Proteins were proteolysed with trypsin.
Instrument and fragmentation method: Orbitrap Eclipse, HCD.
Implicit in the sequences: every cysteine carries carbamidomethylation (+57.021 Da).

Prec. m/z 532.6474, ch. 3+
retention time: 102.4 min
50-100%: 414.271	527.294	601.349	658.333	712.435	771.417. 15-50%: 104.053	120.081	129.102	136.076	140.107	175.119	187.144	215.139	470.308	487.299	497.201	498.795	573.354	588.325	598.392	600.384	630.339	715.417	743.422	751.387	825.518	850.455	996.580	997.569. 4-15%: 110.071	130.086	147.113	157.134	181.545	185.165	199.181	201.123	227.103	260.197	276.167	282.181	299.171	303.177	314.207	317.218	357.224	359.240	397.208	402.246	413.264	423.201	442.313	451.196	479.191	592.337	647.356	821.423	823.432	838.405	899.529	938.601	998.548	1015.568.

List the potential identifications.
RQLEMILNK(prop)PGLK (90%)

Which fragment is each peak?
b5+ (658.33) | y4+ (414.27) | b4+ (527.29) | b6+ (771.42) | y6+ (712.44) | y7+ (825.52) | a6+ (743.42) | y1-H2O+ (129.10) | y5+ (598.39) | a5+ (630.34) | imm M (104.05) | y1+ (147.11) | y8+ (938.60) | y3+ (317.22) | y1-NH3+ (130.09) | y2+ (260.20) | b8+ (998.55) | y7++ (413.26)

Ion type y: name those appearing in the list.
y1, y2, y3, y4, y5, y6, y7 and y8.

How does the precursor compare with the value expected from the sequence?
Theoretical m/z 532.6482; mass error -1.6 ppm.

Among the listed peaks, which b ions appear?
b4, b5, b6 and b8.

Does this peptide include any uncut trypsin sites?
Cleavage did not occur after R1; the total is 1.